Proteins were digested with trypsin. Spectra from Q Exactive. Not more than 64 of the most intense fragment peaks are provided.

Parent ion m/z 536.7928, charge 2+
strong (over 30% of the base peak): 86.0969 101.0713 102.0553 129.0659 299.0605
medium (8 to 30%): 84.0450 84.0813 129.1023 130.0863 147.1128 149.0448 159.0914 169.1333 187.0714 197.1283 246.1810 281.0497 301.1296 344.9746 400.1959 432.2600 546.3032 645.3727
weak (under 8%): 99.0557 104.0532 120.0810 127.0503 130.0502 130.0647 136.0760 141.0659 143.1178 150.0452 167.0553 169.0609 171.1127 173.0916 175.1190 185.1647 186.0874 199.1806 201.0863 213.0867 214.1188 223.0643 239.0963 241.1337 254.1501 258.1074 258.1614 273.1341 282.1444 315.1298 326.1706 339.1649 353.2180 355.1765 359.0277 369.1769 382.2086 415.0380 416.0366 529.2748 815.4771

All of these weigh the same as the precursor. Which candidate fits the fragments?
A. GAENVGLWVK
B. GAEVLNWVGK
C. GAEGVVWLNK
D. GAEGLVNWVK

D
The b and y ions that match come to 6 for A, 4 for B, 5 for C and 9 for D.

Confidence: confident, 99%
Marked peaks:
a2: 101.07
b2: 129.07
immonium E: 102.06
immonium L/I: 86.10
y1: 147.11
y1-NH3: 130.09
immonium K-NH3: 84.08
immonium E-H2O: 84.05
y4: 546.30
y1-H2O: 129.10
internal-VNW: 400.20
y2: 246.18
y5: 645.37
immonium W: 159.09
internal-EG: 187.07
internal-NW: 301.13
y3: 432.26
internal-EG-H2O: 169.06
b3: 258.11
internal-VN: 214.12
internal-NW-CO: 273.13
y4-NH3: 529.27
internal-GL-CO: 143.12
internal-GL: 171.11
b4: 315.13
internal-AE: 201.09
internal-AE-CO: 173.09
y7: 815.48